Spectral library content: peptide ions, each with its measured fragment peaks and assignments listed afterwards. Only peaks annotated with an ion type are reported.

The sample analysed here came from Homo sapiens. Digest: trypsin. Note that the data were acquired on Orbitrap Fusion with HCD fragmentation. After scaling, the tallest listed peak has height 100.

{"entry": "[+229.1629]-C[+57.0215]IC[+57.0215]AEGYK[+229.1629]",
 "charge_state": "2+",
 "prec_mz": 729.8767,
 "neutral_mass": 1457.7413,
 "peaks": [[230.169, 100, "intact tag"], [376.274, 32, "y1"], [390.199, 29, "b1"], [596.357, 20, "y3"], [956.467, 15, "y6"], [663.308, 15, "b3"], [863.394, 12, "b5"], [362.204, 12, "a1"], [503.284, 11, "b2"], [920.420, 9, "b6"], [725.400, 8, "y4"], [796.436, 8, "y5"], [1069.551, 8, "y7"], [734.344, 6, "b4"], [539.335, 6, "y2"], [475.287, 5, "a2"], [1083.475, 5, "b7"], [1055.486, 5, "a7"], [707.385, 4, "y4-H2O"], [706.358, 4, "a4"]]}
Reliability: 99%

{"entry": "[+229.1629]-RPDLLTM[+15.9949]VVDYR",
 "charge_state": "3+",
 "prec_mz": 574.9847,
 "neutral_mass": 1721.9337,
 "peaks": [[338.181, 100, "y2"], [299.678, 76, "b3^2"], [175.118, 34, "y1"], [230.169, 32, "intact tag"], [136.075, 19, "immonium Y"], [581.320, 14, "b3-NH3"], [463.290, 12, "b6^2"], [694.409, 12, "b4-NH3"], [553.648, 11, "prec-CH4SO^3"], [321.156, 11, "y2-NH3"], [158.092, 10, "y1-NH3"], [734.382, 9, "y6-CH4SO"], [835.431, 9, "y7-CH4SO"], [598.348, 9, "b3"], [356.220, 8, "b4^2"], [454.280, 8, "b6-H2O^2"], [536.803, 7, "b7^2"], [412.762, 6, "b5^2"], [552.272, 6, "y4"], [651.349, 5, "y5"], [193.639, 5, "b1^2"], [1008.601, 5, "b7-CH4SO"]]}
Reliability: 99%

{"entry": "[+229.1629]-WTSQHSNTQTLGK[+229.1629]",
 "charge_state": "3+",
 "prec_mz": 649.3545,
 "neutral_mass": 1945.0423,
 "peaks": [[732.385, 100, "b4"], [433.295, 92, "y2"], [230.169, 69, "intact tag"], [647.427, 58, "y4"], [546.379, 55, "y3"], [376.276, 32, "y1"], [435.227, 29, "b5^2"], [604.325, 27, "b3"], [478.739, 24, "b6^2"], [704.388, 22, "a4"], [577.781, 19, "b8-NH3^2"], [775.482, 18, "y5"], [469.738, 18, "b6-H2O^2"], [641.316, 15, "b9-H2O^2"], [869.446, 15, "b5"], [535.761, 14, "b7^2"], [577.282, 14, "b8-H2O^2"], [416.248, 14, "b1"], [714.373, 14, "b4-H2O"], [517.297, 14, "b2"], [758.457, 13, "y5-NH3"], [526.758, 11, "b7-H2O^2"], [876.535, 10, "y6"], [641.808, 8, "b9-NH3^2"], [990.575, 8, "y7"], [230.112, 7, "int. TQ"], [841.447, 7, "a5"], [757.472, 6, "y5-H2O"]]}
Reliability: 99%

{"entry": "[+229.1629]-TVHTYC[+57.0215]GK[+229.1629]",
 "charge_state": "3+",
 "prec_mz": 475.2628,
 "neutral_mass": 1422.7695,
 "peaks": [[430.285, 100, "b2"], [593.327, 70, "y3"], [433.296, 52, "y2"], [284.176, 43, "b3^2"], [230.170, 35, "intact tag"], [325.694, 33, "b4-H2O^2"], [331.217, 33, "b1"], [756.389, 28, "y4"], [334.699, 28, "b4^2"], [136.075, 27, "immonium Y"], [567.343, 22, "b3"], [402.292, 17, "a2"], [376.275, 14, "y1"], [469.262, 9, "prec-H2O^3"], [539.348, 8, "a3"], [133.042, 8, "immonium C(cam)"], [857.441, 8, "y5"], [297.167, 7, "y3^2"], [412.275, 6, "b2-H2O"], [668.390, 5, "b4"], [650.381, 4, "b4-H2O"], [303.223, 4, "a1"], [488.745, 2, "y6-H2O^2"], [415.286, 2, "y2-H2O"], [538.278, 2, "y7-H2O^2"]]}
Reliability: 99%